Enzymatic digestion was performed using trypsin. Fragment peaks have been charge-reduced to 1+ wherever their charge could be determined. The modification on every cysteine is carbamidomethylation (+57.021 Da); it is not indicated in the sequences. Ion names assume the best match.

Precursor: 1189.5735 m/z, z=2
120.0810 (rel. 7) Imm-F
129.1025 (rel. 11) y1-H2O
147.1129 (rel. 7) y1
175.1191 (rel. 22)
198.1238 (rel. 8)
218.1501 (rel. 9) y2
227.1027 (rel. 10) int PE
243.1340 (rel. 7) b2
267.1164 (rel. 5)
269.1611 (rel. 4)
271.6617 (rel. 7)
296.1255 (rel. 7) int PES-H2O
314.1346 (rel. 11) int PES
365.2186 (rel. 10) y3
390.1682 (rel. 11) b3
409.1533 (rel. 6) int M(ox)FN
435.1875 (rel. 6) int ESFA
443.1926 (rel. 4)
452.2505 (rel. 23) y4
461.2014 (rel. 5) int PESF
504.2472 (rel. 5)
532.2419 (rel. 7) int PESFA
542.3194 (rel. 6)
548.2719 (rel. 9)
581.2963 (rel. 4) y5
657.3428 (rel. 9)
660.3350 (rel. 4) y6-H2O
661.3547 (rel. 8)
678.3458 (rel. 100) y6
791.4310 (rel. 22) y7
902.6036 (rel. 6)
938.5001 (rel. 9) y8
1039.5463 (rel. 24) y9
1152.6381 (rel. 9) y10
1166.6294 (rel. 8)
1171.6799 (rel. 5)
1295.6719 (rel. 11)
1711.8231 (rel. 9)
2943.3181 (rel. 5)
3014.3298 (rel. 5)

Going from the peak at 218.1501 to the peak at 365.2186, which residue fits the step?
Spacing 147.0685 -> phenylalanine (F), residue mass 147.0684.

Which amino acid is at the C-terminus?
The residue is lysine (K).

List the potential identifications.
- LEM(ox)FNM(ox)SNNLITFLPESFAK | confident

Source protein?
Leucine-rich repeat-containing protein 57 (LOC118262458, A0A2H1WH15, Spodoptera frugiperda), residues 86 to 105.

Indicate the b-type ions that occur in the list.
b2 and b3.

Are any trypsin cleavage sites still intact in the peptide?
No, none.